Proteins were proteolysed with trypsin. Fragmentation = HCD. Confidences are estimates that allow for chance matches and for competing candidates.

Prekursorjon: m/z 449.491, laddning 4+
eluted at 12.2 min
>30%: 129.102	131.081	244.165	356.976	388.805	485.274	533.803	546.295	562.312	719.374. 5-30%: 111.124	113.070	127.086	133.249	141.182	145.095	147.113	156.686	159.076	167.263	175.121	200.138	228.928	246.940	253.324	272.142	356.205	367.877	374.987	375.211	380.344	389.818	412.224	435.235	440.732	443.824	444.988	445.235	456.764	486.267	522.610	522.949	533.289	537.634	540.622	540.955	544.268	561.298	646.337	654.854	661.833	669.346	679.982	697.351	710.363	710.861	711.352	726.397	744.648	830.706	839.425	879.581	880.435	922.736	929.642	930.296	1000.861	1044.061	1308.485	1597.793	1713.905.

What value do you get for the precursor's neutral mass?
Computed: 1793.935 Da. Method: (m/z − 1.00728) × 4.

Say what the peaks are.
129.102 y1-H2O, 131.081 a2, 147.113 y1, 159.076 b2, 200.138 internal AK, 244.165 y2, 356.205 y10+++, 375.211 y11+++, 435.235 y17++++, 444.988 p-H2O++++, 445.235 p-NH3++++, 456.764 y8++, 485.274 y9++, 522.610 y15+++, 522.949 y15+++ M+1, 533.803 y10++, 544.268 b6, 546.295 y16+++, 562.312 y11++, 646.337 y13-NH3++, 654.854 y13++, 710.363 y14-H2O++, 710.861 y14-NH3++, 719.374 y14++

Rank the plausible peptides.
GTAKEGQGPGPKRGTEPK
Est. probability: 0.99
Lower-ranked matches: nothing close